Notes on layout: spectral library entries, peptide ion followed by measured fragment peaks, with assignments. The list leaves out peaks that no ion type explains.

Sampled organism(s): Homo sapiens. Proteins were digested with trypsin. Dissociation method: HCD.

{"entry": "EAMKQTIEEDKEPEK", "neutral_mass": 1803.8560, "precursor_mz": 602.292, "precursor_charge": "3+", "peaks": [[101.071, 45, "immonium Q"], [102.055, 355, "a1"], [104.053, 128, "immonium M"], [129.102, 999, "y1-H2O"], [130.086, 285, "y1-NH3"], [147.112, 377, "y1"], [173.092, 232, "a2"], [183.076, 93, "b2-H2O"], [199.107, 41, "internal EP-CO"], [201.086, 170, "b2"], [227.102, 151, "internal EP"], [241.081, 41, "internal EE-H2O"], [244.128, 52, "internal DK"], [258.144, 79, "y2-H2O"], [259.092, 38, "internal EE"], [260.142, 84, "internal MK"], [276.154, 61, "y2"], [314.116, 53, "b3-H2O"], [315.675, 48, "y5 2+"], [336.160, 55, "b6-H2O 2+"], [355.196, 54, "y3-H2O"], [373.208, 444, "y3"], [428.705, 60, "y7-H2O 2+"], [437.711, 39, "y7 2+"], [442.211, 42, "b4-H2O"], [484.239, 106, "y4-H2O"], [493.226, 87, "y8-H2O 2+"], [502.248, 61, "y4"], [559.276, 52, "y14 3+"], [570.269, 81, "b5-H2O"], [596.287, 317, "precursor-H2O 3+"], [609.296, 39, "y10 2+"], [630.344, 99, "y5"], [664.321, 56, "y11-H2O 2+"], [664.817, 67, "y11-NH3 2+"], [671.316, 251, "b6-H2O"], [689.327, 154, "b6"], [707.827, 52, "b12-H2O 2+"], [708.329, 63, "b12-H2O 2+ 13C"], [737.373, 77, "y12 2+"], [737.874, 89, "y12 2+ 13C"], [745.371, 144, "y6"], [784.399, 72, "b7-H2O"], [802.893, 67, "y13 2+"], [856.401, 39, "y7-H2O"], [874.413, 165, "y7"], [985.445, 78, "y8-H2O"], [1003.455, 241, "y8"]]}
Confidence: 99%

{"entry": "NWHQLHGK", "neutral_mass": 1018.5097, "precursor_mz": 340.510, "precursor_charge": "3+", "peaks": [[110.072, 999, "immonium H"], [129.103, 379, "y1-H2O"], [130.087, 120, "y1-NH3"], [147.114, 97, "y1"], [159.093, 393, "immonium W"], [186.125, 190, "y2-H2O"], [187.108, 74, "y2-NH3"], [204.135, 652, "y2"], [273.136, 309, "a2"], [284.104, 56, "b2-NH3"], [323.185, 132, "y3-H2O"], [360.204, 280, "y6 2+"], [379.213, 173, "internal HQL"], [438.190, 54, "b3"], [444.729, 60, "y7-NH3 2+"], [454.281, 160, "y4"], [516.271, 55, "internal HQLH"], [565.316, 170, "y5-NH3"], [582.338, 261, "y5"], [719.400, 229, "y6"]]}
Confidence: 99%